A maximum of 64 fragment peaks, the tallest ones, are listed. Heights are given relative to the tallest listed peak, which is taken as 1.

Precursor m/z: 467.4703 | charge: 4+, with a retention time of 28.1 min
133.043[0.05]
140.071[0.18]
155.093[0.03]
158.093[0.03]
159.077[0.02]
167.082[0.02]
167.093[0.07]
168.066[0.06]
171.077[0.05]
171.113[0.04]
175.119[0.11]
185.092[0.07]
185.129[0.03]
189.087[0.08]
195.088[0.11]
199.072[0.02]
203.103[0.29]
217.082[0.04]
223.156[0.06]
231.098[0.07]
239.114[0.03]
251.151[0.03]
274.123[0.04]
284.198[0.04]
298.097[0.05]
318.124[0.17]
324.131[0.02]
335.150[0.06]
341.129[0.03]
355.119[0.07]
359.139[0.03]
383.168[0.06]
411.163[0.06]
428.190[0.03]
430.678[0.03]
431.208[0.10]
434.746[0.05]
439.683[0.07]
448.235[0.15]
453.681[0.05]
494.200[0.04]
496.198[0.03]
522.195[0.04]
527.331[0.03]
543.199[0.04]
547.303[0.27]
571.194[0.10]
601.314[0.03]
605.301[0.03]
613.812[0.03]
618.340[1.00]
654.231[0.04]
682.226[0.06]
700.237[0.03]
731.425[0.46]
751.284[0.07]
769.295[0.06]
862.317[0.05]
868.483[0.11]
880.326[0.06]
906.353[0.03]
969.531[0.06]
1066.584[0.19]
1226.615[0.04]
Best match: TESEGHC(cam)PTHIAVLC(cam)R (very strong, 99%)
Mods: carbamidomethylation on C7 and carbamidomethylation on C15; Elemental formula: C76H123N25O26S2; Calculated mass: 1865.8513 Da; Mass error: +0.5 ppm; Intensity explained: 74%; Bond coverage: 11 of 15; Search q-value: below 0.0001; Protein: Peroxisomal carnitine O-octanoyltransferase (Crot, Q9DC50); Location: 182-197; Residues the ladder does not order: T1-E2, S3-H6
Fragment ions: 133.043 is immonium C(cam), 158.093 is y1-NH3, 167.093 is int. GH-CO, 171.113 is int. AV, 175.119 is y1, 185.129 is int. IA, 189.087 is int. ES-CO, 195.088 is int. GH, 199.072 is int. ES-H2O, 203.103 is a2, 217.082 is int. ES, 223.156 is int. HI-CO, 231.098 is b2, 239.114 is int. TH, 251.151 is int. HI, 274.123 is int. LC(cam), 284.198 is int. IAV, 298.097 is int. HC(cam), 324.131 is int. EGH, 335.150 is y2, 341.129 is int. C(cam)PT-H2O, 355.119 is int. GHC(cam), 359.139 is int. C(cam)PT, 411.163 is int. SEGH, 431.208 is y3-NH3, 434.746 is y7++, 448.235 is y3, 496.198 is int. HC(cam)PT, 547.303 is y4, 601.314 is y5-NH3, 605.301 is y10-NH3++, 613.812 is y10++, 618.340 is y5, 731.425 is y6, 868.483 is y7, 880.326 is b8-H2O, 969.531 is y8, 1066.584 is y9, 1226.615 is y10

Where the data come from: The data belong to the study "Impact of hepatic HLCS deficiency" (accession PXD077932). The sample is from Mus musculus. Sample conditions: run type: fraction series; material: liver; genotype: Hlcs floxed; time: 24 h fasted; tmt mix: eGFP-injected control and iCre-injected Hlcs liver knockout; fraction: 3. For digestion, trypsin was used. The mass spectrometer used was Orbitrap Fusion Lumos, with HCD as the fragmentation method.